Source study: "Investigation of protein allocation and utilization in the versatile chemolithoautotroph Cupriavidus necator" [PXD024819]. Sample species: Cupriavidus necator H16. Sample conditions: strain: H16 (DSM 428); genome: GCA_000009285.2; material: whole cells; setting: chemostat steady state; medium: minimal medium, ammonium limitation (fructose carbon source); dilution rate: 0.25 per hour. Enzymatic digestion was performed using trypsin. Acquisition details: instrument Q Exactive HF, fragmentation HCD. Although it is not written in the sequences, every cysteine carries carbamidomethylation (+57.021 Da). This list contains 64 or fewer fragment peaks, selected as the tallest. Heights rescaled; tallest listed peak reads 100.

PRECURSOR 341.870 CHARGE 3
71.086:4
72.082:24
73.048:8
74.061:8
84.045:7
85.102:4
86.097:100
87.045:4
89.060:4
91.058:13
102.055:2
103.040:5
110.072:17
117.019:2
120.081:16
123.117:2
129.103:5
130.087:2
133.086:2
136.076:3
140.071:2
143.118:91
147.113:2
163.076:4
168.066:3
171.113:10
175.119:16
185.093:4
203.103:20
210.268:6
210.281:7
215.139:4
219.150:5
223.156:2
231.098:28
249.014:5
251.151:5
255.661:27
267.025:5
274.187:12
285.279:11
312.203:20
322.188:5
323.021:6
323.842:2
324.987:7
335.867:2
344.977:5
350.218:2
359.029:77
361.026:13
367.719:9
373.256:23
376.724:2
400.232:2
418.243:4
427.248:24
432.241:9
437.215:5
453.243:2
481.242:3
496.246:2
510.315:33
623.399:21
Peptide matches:
#1 GLTELHVVR (prob. 99%)
PTMs: none
Chemical formula: C45H78N14O13
Theoretical neutral mass: 1022.5873 Da
Share of listed intensity explained: 66%
Backbone bonds with an ion: 7 of 8
Protein's organism: Cupriavidus necator
Observed mass: 1022.588 Da
Residues the ladder does not order: G1-L2
Peak labels:
71.086:4 ?
72.082:24 imm V
73.048:8 ?
74.061:8 imm T
84.045:7 imm E-18
85.102:4 ?
86.097:100 imm L/I
87.045:4 ?
89.060:4 ?
91.058:13 ?
102.055:2 imm E
103.040:5 ?
110.072:17 imm H
117.019:2 ?
120.081:16 ?
123.117:2 ?
129.103:5 ?
130.087:2 ?
133.086:2 ?
136.076:3 ?
140.071:2 ?
143.118:91 a2
147.113:2 ?
163.076:4 ?
168.066:3 ?
171.113:10 b2
175.119:16 y1
185.093:4 ?
203.103:20 internal-TE-28
210.268:6 ?
210.281:7 ?
215.139:4 internal-LT
219.150:5 ?
223.156:2 internal-LH-28
231.098:28 internal-TE
249.014:5 ?
251.151:5 internal-LH
255.661:27 y4^2+
267.025:5 ?
274.187:12 y2
285.279:11 ?
312.203:20 y5^2+
322.188:5 ?
323.021:6 ?
323.842:2 ?
324.987:7 ?
335.867:2 precursor-18^3+
344.977:5 ?
350.218:2 internal-LHV
359.029:77 ?
361.026:13 ?
367.719:9 y6-18^2+
373.256:23 y3
376.724:2 y6^2+
400.232:2 ?
418.243:4 y7-18^2+
427.248:24 y7^2+
432.241:9 ?
437.215:5 ?
453.243:2 ?
481.242:3 internal-TELH
496.246:2 ?
510.315:33 y4
623.399:21 y5